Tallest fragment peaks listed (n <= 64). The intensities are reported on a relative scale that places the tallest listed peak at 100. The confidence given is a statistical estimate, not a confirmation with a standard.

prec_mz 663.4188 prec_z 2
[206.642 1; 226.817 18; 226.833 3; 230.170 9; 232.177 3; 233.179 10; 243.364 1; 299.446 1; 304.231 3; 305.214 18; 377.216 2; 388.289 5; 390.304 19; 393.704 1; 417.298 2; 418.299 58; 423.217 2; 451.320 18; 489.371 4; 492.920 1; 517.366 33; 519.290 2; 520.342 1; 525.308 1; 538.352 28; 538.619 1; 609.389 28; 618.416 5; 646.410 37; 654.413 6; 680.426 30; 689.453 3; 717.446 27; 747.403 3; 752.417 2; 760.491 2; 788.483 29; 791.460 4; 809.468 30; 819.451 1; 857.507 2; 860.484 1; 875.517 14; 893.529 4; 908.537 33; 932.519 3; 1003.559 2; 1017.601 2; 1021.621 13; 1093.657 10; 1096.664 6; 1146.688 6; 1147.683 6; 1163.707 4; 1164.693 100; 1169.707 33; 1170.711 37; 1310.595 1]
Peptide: (tmtpro)-LVEAASK(tmtpro)
Match probability: 99%
Competing matches: nothing close
Calculated mass: 1324.8211 Da
Intensity explained: 59%
Backbone bonds with an ion: 6 of 6
Species: Bdellovibrio bacteriovorus
Residues whose order the peaks leave open: none
Peak labels: 418.30 b1, 646.41 b3, 908.54 y6, 517.37 b2, 680.43 y4, 809.47 y5, 788.48 b5, 609.39 y3, 538.35 y2, 717.45 b4, 390.30 a1, 305.21 intact tag, 451.32 y1, 875.52 b6, 654.41 p-H2O²⁺, 618.42 a3, 791.46 y5-H2O, 489.37 a2, 689.45 a4, 857.51 b6-H2O, 760.49 a5, 520.34 y2-H2O

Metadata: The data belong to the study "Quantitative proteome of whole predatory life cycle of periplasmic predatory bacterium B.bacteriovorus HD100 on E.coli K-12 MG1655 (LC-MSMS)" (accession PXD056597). Organism: Bdellovibrio bacteriovorus HD100. Sample conditions: strain: HD100 and K-12 MG1655; material: cell pellet; genotype: wild type; medium: Ca/HEPES buffer. The protease used was trypsin. Which instrument? Orbitrap Fusion Lumos.